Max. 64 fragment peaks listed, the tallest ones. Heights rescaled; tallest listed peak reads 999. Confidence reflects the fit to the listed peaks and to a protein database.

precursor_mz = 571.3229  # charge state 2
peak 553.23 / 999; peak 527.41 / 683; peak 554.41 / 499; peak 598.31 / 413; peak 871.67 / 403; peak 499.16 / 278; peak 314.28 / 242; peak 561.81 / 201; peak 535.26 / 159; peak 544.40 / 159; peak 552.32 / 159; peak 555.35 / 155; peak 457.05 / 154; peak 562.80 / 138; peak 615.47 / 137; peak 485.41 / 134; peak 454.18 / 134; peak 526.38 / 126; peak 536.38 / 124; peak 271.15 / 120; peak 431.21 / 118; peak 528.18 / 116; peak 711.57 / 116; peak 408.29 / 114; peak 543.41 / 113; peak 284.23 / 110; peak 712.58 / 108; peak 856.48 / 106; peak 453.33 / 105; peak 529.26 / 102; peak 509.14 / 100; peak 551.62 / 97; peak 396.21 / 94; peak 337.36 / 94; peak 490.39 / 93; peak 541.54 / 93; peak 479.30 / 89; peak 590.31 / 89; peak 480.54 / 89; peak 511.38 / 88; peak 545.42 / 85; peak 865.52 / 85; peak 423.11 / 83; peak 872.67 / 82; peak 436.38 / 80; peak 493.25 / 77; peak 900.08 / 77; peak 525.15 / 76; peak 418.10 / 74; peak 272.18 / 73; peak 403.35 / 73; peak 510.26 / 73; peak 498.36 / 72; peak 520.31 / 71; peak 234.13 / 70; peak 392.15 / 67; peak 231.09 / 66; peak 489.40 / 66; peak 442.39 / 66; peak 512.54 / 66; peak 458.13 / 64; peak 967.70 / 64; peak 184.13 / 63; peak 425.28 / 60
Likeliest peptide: (cam)-VNC(cam)LAPGLIK, fair, 80%
Precursor neutral mass: 1140.631 Da
Peak identities:
527.41	y5
598.31	y6
711.57	y7
871.67	y8
436.38	y8^2
493.25	y9^2
271.15	b2
431.21	b3
544.40	b4
615.47	b5
526.38	b4-18
865.52	b8-17
403.35	a3
872.67	y8 isotope

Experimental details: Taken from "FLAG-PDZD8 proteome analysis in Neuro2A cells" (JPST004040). The sample is from Mus musculus. Sample conditions: strain: Neuro2A; material: cells; extract: anti-FLAG immunoprecipitate, SDS-PAGE gel. Digestion of the proteins employed trypsin. Note that the instrument was LTQ Orbitrap. Expect fragment mass errors of up to 0.5 m/z.